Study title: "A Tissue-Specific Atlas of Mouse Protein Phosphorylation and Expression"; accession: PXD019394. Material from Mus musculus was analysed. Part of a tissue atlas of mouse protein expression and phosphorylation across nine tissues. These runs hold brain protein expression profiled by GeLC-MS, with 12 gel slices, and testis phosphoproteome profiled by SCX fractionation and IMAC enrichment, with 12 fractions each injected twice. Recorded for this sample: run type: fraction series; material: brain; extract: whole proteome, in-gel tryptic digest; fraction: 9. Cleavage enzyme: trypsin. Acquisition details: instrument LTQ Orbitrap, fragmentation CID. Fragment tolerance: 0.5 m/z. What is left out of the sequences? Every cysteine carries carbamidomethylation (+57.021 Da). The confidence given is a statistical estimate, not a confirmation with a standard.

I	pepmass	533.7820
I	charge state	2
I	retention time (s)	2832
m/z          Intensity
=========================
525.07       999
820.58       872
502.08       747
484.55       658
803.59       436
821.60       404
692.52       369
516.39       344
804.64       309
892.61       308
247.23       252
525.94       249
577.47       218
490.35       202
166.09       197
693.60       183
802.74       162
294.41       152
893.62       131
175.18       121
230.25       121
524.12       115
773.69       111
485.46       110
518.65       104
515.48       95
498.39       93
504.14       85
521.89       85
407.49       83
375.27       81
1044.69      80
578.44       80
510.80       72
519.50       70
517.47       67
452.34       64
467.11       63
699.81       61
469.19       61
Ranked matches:
#1 VM[+15.9949]QN[+0.9840]GLLFK (prob. 0.99)
PTMs: oxidation on M2 and deamidation on N4 | Chemical formula: C48H79N11O14S | Calculated mass: 1065.5529 Da | Mass error: -3.2 ppm | Intensity explained: 51% | Cleavages seen: 6 of 8 | From protein: Glycerol-3-phosphate dehydrogenase 1-like protein (Gpd1l, Q3ULJ0) | Taxon: Mus musculus | Measured neutral mass: 1065.549 Da | Order not fixed by the main ion series: G5-L6, F8-K9
Explained peaks: y(2) = 294.41; y(3) = 407.49; y(5) = 577.47; y(6) = 692.52; y(7) = 820.58; y(8)++ = 484.55; b(2) = 247.23; b(3) = 375.27; b(4) = 490.35; precursor-H2O++ = 525.07; y(5) isotope = 578.44; y(6) isotope = 693.60; y(7) isotope = 821.60